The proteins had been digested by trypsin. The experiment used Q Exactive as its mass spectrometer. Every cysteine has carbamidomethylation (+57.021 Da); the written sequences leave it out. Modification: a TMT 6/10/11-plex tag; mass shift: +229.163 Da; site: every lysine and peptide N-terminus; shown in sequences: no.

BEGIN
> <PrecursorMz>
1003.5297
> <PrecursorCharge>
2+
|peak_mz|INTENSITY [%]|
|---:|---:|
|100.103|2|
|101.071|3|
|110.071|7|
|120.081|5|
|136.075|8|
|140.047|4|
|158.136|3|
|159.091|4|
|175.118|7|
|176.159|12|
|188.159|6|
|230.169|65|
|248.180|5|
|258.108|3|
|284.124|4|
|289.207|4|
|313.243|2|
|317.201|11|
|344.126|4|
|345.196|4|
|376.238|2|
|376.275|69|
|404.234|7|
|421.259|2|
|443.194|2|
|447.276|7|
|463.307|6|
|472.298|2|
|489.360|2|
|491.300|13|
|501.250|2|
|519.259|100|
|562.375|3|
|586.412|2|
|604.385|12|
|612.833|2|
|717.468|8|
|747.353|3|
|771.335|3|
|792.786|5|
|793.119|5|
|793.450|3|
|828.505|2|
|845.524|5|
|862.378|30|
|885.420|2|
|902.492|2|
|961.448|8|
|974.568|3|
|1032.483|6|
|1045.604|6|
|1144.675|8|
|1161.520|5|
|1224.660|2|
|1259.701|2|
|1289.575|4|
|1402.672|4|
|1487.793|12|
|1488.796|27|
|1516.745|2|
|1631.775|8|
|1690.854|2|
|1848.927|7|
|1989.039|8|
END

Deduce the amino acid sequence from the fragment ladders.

With a charge of 2+, the precursor at m/z 1003.5297 amounts to 2005.045 Da as a neutral molecule.

Series: y; read from: C-terminus; start: water plus a proton (19.018):
y1 376.275: +357.257 = K(+229.16)
y2 491.300: +115.025 = D
y3 604.385: +113.085 = L/I
y4 717.468: +113.083 = L/I
y5 845.524: +128.056 = Q
y6 974.568: +129.044 = E
y7 1045.604: +71.036 = A
y8 1144.675: +99.071 = V
y9 1259.701: +115.026 = D
y11 1487.793: +228.092 = a mass that would fit D + L/I, or E + V, or M + P, or N + N
From the last y ion to the intact peptide (MH+): 518.26 = a gap, not read here

The b ions, taken from the N-terminus, build up from a proton (1.007):
b1 317.201: +316.194 = S with the terminal +229.16
b2 404.234: +87.033 = S
b3 519.259: +115.025 = D
b5 747.353: +228.094 = a mass that would fit D + L/I, or E + V, or M + P, or N + N
b6 862.378: +115.025 = D
b7 961.448: +99.070 = V
b8 1032.483: +71.035 = A
b9 1161.520: +129.037 = E
b10 1289.575: +128.055 = Q
b11 1402.672: +113.097 = L/I
Interval from the last b ion to the full peptide (MH+ less H2O): 585.37 = a gap, not read here

That gives SSD(228.094 Da)DVAEQLLDK; these steps do not settle the rest. I and L are not distinguished.

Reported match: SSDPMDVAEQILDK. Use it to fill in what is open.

- PM: calculated 228.093, observed 228.094
The whole peptide comes to 2005.044 Da, against 2005.045 measured.

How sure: 0.99
Annotated peaks:
m/z 519.26: b3
m/z 376.28: y1
m/z 230.17: intact tag
m/z 862.38: b6
m/z 491.30: y2
m/z 1487.79: y11
m/z 604.39: y3
m/z 317.20: b1
m/z 1144.68: y8
m/z 717.47: y4
m/z 961.45: b7
m/z 404.23: b2
m/z 1045.60: y7
m/z 1032.48: b8
m/z 845.52: y5
m/z 1161.52: b9
m/z 1289.58: b10
m/z 289.21: a1
m/z 344.13: int(DPM)
m/z 1402.67: b11
m/z 974.57: y6
m/z 101.07: imm(Q)
m/z 258.11: int(EQ)
m/z 747.35: b5
m/z 443.19: int(PMDV)
m/z 828.51: y5-NH3
m/z 376.24: a2
m/z 501.25: b3-H2O
m/z 1259.70: y9